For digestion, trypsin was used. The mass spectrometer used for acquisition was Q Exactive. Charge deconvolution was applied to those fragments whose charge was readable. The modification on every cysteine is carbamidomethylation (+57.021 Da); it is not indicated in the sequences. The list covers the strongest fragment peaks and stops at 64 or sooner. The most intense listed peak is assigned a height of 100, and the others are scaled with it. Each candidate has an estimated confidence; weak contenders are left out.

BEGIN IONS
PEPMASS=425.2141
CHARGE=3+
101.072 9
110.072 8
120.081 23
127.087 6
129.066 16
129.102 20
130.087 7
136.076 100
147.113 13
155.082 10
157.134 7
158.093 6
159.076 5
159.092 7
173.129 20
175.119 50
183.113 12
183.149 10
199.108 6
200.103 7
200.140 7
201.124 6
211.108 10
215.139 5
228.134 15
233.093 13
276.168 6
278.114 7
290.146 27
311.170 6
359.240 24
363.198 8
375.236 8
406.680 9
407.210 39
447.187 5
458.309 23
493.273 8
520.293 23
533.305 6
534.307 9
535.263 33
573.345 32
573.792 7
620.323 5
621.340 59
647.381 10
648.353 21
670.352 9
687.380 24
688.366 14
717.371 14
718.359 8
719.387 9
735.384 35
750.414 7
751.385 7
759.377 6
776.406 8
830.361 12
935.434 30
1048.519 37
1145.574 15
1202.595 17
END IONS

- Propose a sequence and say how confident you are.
  AGPLNYRPDDR (99%)

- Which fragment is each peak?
    175.119 y1
  290.146 y2
  935.434 y7
  1048.519 y8
  1145.574 y9
  1202.595 y10
  129.066 b2
  158.093 y1-NH3
  101.072 a2
  136.076 imm. Y